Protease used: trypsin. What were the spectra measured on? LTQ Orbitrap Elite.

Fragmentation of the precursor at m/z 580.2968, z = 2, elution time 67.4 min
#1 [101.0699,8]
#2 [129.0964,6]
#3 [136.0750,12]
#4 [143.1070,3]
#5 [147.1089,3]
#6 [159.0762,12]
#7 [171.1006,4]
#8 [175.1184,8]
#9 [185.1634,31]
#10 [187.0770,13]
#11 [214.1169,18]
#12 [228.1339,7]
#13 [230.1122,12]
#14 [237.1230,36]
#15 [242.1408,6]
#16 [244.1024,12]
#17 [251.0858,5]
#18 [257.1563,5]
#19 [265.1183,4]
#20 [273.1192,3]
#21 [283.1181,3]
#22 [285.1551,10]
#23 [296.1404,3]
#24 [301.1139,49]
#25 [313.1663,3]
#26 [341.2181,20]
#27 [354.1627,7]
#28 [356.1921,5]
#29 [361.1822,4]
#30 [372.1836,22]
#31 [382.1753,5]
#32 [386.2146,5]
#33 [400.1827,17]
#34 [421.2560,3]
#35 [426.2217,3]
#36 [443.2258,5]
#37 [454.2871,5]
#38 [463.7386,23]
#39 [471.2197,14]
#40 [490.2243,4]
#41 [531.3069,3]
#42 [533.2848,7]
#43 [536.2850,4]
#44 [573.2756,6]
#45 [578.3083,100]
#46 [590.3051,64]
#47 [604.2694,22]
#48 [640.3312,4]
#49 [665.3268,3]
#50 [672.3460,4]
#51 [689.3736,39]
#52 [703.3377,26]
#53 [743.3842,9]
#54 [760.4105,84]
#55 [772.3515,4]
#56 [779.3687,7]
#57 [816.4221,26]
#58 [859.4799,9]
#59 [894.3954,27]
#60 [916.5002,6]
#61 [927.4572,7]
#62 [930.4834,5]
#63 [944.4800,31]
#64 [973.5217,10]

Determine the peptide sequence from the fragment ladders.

From precursor m/z 580.2968 and charge 2+, the neutral mass comes to 1158.579 Da.

From a start of water plus a proton (19.018), the y ions read from the C-terminal end:
y2 230.1122: +211.0944 = a gap consistent with N + P
y3 386.2146: +156.1024 = R
y4 533.2848: +147.0702 = F
y5 590.3051: +57.0203 = G
y6 689.3736: +99.0685 = V
y7 760.4105: +71.0369 = A
y8 859.4799: +99.0694 = V
y9 916.5002: +57.0203 = G
y10 973.5217: +57.0215 = G
Last y ion to MH+: 186.06 = a gap consistent with W, or A + D, or E + G

We read the b series from the N-terminus, starting from a proton (1.007):
b 301.1139: +300.1066 = a gap consistent with H + Y, or N + W
b 400.1827: +99.0688 = V
b 471.2197: +71.0370 = A
b 930.4834: +459.2637 = a gap, not read here
MH+ minus water minus the last b ion: 211.09 = a gap consistent with N + P

These singly charged ions give only part of the sequence: [gap 186.06]GGVAVGFR[gap 211.0944].

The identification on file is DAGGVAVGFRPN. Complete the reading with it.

The gap of 186.06 is DA, calculated 186.064.
The gap of 211.0944 is PN, calculated 211.096.
Peptide mass: 1158.578 Da (calculated).

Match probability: 0.99
Explained peaks: 230.11 y_2, 386.21 y_3, 533.28 y_4, 590.31 y_5, 689.37 y_6, 760.41 y_7, 859.48 y_8, 916.50 y_9, 973.52 y_10, 301.11 b_4, 400.18 b_5, 471.22 b_6, 930.48 b_10, 573.28 y_5-NH3, 672.35 y_6-NH3, 743.38 y_7-NH3, 382.18 b_5-H2O, 159.08 a_2, 273.12 a_4, 443.23 a_6, 214.12 int GGV, 228.13 int GVA, 285.16 int AGGV